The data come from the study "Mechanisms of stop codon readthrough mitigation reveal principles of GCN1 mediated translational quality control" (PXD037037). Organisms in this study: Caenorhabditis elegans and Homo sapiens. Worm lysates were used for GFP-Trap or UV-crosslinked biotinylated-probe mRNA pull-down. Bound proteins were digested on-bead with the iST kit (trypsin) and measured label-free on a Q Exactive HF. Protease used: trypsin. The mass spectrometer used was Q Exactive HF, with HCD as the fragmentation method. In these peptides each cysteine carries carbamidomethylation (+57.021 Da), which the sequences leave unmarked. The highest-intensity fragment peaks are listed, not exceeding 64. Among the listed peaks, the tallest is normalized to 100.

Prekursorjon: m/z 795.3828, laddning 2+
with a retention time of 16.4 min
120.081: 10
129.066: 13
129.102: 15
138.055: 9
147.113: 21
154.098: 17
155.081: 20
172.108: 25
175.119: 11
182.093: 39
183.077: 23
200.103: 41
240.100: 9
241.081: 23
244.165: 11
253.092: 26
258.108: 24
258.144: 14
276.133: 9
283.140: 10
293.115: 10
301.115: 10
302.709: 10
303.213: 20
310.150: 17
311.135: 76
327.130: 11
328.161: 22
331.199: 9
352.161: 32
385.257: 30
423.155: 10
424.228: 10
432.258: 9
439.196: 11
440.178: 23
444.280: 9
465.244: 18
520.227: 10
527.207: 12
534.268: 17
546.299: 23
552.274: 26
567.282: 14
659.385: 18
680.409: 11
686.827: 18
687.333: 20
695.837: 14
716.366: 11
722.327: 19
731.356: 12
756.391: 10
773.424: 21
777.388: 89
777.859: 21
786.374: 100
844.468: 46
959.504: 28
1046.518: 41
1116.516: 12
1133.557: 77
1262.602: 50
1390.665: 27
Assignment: QAQESSDANLNERK (prob. 0.99)
Molecular formula: C62H104N22O27 | Monoisotopic mass: 1588.7441 Da | Precursor error: +4.4 ppm | Share of listed intensity explained: 65% | Bonds covered: 13 of 13 | From protein: Ras GTPase-activating protein-binding protein gtbp-1 (gtbp-1, Q21351) | Protein positions: 314-327 | Precursor neutral mass: 1588.751 Da | Stretches of unproven order: none
Matched peaks:
| m/z | ion |
|---|---|
| 147.113 | y1 |
| 303.213 | y2 |
| 432.258 | y3 |
| 546.299 | y4 |
| 659.385 | y5 |
| 773.424 | y6 |
| 844.468 | y7 |
| 959.504 | y8 |
| 1046.518 | y9 |
| 1133.557 | y10 |
| 567.282 | y10²⁺ |
| 1262.602 | y11 |
| 1390.665 | y12 |
| 695.837 | y12²⁺ |
| 731.356 | y13²⁺ |
| 200.103 | b2 |
| 328.161 | b3 |
| 722.327 | b13²⁺ |
| 129.102 | y1-H2O |
| 756.391 | y6-NH3 |
| 1116.516 | y10-NH3 |
| 686.827 | y12-H2O²⁺ |
| 182.093 | b2-H2O |
| 183.077 | b2-NH3 |
| 310.150 | b3-H2O |
| 311.135 | b3-NH3 |
| 439.196 | b4-H2O |
| 440.178 | b4-NH3 |
| 527.207 | b5-NH3 |
| 172.108 | a2 |
| 786.374 | precursor-H2O²⁺ |
| 240.100 | internal-QE-H2O |
| 258.108 | internal-QE |
| 301.115 | internal-DAN |
| 687.333 | y12-H2O²⁺+i |